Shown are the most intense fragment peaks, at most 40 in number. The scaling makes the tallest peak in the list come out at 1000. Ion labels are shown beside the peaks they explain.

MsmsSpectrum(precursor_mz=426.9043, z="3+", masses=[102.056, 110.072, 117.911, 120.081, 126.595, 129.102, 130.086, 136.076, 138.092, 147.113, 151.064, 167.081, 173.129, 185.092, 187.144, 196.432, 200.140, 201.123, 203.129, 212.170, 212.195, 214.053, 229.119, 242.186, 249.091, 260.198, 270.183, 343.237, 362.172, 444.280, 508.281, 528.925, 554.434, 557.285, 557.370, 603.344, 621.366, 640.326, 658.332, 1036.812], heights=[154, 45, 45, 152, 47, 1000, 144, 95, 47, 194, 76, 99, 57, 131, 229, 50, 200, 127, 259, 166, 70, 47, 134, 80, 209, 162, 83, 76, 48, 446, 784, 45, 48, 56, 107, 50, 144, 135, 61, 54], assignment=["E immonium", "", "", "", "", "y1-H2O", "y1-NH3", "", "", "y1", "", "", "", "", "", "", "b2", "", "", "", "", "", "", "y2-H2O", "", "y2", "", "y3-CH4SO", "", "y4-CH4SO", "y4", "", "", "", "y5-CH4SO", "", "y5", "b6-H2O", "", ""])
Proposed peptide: AKLDETLTM[+15.9949]LK, probability 99%
Formula: C55H99N13O19S | Precursor mass error: +0.8 ppm | Backbone bonds with an ion: 5 of 10 | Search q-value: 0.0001 | Source protein: Putative aminopeptidase YsdC (ysdC, P94521) | Position in protein: 2-12 | Observed mass: 1277.691 Da | Residues whose order the peaks leave open: A1-K2, L3-T6, T8-M9

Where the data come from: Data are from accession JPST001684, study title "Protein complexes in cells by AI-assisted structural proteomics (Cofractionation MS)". Taxon: Bacillus subtilis subsp. subtilis str. 168. Sample details: strain: 168. The peptides result from digestion with trypsin. The mass spectrometer was Q Exactive.